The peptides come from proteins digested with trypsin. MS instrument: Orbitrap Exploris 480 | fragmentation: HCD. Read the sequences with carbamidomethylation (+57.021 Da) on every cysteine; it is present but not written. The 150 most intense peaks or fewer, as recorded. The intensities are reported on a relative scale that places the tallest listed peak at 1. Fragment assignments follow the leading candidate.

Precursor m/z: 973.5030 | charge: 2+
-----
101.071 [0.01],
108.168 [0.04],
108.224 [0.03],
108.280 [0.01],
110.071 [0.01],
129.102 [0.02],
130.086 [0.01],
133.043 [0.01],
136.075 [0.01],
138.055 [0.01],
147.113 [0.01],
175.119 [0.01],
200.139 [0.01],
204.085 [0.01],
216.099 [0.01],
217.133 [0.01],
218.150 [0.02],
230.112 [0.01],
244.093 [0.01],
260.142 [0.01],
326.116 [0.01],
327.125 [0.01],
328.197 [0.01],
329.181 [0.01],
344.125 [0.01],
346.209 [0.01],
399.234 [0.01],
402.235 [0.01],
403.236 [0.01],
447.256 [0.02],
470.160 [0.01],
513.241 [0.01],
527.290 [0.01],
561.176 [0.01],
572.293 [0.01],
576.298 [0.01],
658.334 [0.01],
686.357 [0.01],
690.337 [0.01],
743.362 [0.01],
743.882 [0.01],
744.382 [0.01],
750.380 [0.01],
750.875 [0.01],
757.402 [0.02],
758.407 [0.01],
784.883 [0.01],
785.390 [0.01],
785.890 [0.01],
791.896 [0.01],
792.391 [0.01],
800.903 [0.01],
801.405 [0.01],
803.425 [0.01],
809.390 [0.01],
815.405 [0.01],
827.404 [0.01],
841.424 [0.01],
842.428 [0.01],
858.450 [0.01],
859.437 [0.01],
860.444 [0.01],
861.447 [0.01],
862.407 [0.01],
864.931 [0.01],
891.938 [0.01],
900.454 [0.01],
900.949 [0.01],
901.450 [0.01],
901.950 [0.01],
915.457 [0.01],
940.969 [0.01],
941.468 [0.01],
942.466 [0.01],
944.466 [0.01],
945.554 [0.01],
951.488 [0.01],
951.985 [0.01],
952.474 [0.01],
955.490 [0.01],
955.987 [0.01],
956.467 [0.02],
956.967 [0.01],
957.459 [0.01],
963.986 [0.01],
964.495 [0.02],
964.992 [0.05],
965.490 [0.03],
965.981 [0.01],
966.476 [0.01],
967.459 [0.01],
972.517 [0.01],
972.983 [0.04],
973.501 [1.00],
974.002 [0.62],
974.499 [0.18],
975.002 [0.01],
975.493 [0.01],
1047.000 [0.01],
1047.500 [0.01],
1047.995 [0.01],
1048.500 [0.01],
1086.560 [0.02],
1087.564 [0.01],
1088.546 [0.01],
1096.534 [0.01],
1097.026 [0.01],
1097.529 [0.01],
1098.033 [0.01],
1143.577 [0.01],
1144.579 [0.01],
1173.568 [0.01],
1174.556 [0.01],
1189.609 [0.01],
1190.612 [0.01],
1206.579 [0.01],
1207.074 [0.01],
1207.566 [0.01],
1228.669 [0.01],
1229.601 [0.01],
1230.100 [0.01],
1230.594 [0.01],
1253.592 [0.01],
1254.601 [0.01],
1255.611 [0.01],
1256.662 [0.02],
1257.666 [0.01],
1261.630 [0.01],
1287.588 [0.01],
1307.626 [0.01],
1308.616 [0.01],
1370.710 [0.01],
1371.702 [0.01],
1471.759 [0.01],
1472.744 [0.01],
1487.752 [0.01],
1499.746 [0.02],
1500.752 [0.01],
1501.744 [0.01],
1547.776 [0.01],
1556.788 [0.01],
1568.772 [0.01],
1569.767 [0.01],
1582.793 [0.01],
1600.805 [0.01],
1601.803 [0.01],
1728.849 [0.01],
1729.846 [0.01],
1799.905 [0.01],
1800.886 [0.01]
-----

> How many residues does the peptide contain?
It contains 17 residues.

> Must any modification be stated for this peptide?
No reportable modification.

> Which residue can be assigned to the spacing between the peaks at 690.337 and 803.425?
Subtraction gives 113.088, which matches the residue mass of leucine or isoleucine (L/I) (113.084).

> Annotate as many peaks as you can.
973.501 -> prec++, 974.002 -> prec++ 13C, 974.499 -> prec++ 13C2, 964.992 -> prec-NH3++, 965.490 -> prec-NH3++ 13C, 964.495 -> prec-H2O++, 129.102 -> y1-H2O+, 1086.560 -> b9+, 1256.662 -> b11+, 218.150 -> y2+, 1499.746 -> b13+, 447.256 -> y4+, 757.402 -> b6+, 147.113 -> y1+, 1143.577 -> b10+, 860.444 -> y8+, 1600.805 -> b14+, 750.380 -> b13++, 1728.849 -> b15+, 858.450 -> b7+, 900.454 -> b16++, 346.209 -> y3+, 1500.752 -> b13+ 13C, 900.949 -> b16++ 13C, 1257.666 -> b11+ 13C, 690.337 -> y6+, 1370.710 -> b12+, 1729.846 -> b15+ 13C, 1799.905 -> b16+, 399.234 -> b3+, 1189.609 -> y11+, 1087.564 -> b9+ 13C, 576.298 -> y5+, 1601.803 -> b14+ 13C, 329.181 -> y3-NH3+, 1144.579 -> b10+ 13C, 901.450 -> b16++ 13C2, 572.293 -> b10++, 130.086 -> y1-NH3+, 244.093 -> internal NE, 658.334 -> b5+, 758.407 -> b6+ 13C, 1088.546 -> y10+, 1228.669 -> a11+, 1547.776 -> y14+, 328.197 -> y3-H2O+, 527.290 -> b4+, 101.071 -> immonium Q, 861.447 -> y8+ 13C, 1471.759 -> a13+, 1582.793 -> b14-H2O+, 800.903 -> b14++, 792.391 -> b14-NH3++, 1190.612 -> y11+ 13C, 791.896 -> b14-H2O++, 975.002 -> prec++ 13C3, 901.950 -> b16++ 13C3, 803.425 -> y7+, 801.405 -> b14++ 13C, 841.424 -> b7-NH3+, 864.931 -> b15++, 891.938 -> b16-NH3++, 1501.744 -> b13+ 13C2, 230.112 -> internal TQ, 200.139 -> y2-H2O+, 216.099 -> internal NE-CO, 842.428 -> b7-NH3+ 13C

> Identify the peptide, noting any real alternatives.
{"RIEQMVTDLGLNETQAK": "99%"}

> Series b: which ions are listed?
b3, b4, b5, b6, b7, b9, b10, b11, b12, b13, b14, b15 and b16.